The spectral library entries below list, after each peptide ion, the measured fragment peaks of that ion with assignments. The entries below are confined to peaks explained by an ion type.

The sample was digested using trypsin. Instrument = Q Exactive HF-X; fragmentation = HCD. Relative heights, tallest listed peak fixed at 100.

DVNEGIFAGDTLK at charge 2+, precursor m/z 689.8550
120.083 11 Imm-F
129.104 9 y1-H2O+
147.115 13 y1+
187.110 90 a2+
187.146 12 TL-CO internal
215.106 36 b2+
215.141 10 TL internal
216.101 17 NE-CO internal
226.086 15 NE-H2O internal
244.096 43 NE internal
260.200 7 y2+
276.138 11 FAG internal
301.118 28 NEG internal
329.150 27 b3+
361.249 14 y3+
414.204 6 NEGI internal
498.190 7 b5-NH3+
515.215 10 b5+
533.300 28 y5+
604.338 32 y6+
751.409 100 y7+
864.494 17 y8+
921.516 67 y9+
1050.558 19 y10+
1147.583 6 y11-NH3+
1164.605 22 y11+
How sure: 99%

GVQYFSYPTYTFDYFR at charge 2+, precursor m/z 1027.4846
101.073 25 Imm-Q
120.083 9 Imm-F
129.104 19 a2+
136.078 9 Imm-Y
157.099 17 b2+
175.121 8 y1+
264.138 9 QY-CO internal
283.148 6 YF-CO internal
285.160 56 b3+
292.133 12 QY internal
311.143 5 YF internal
420.229 5 a4+
448.225 15 b4+
485.257 23 y3+
848.402 9 y6+
1209.573 100 y9+
1372.639 19 y10+
1459.673 33 y11+
1606.745 15 y12+
1607.742 17 y12+ iso1
How sure: 99%

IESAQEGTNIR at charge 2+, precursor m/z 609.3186
101.073 10 Imm-Q
102.057 7 Imm-E
131.083 9 SA-CO internal
159.079 9 SA internal
175.122 18 y1+
215.142 77 a2+
243.137 65 b2+
287.140 8 SAQ internal
312.160 12 b3-H2O+
330.170 18 b3+
383.196 9 b4-H2O+
400.213 10 y7-H2O++
402.252 7 y3+
503.302 7 y4+
560.324 53 y5+
689.366 50 y6+
800.400 11 y7-NH3+
817.427 41 y7+
888.462 25 y8+
957.484 7 y9-H2O+
975.499 100 y9+
1104.551 15 y10+
How sure: 99%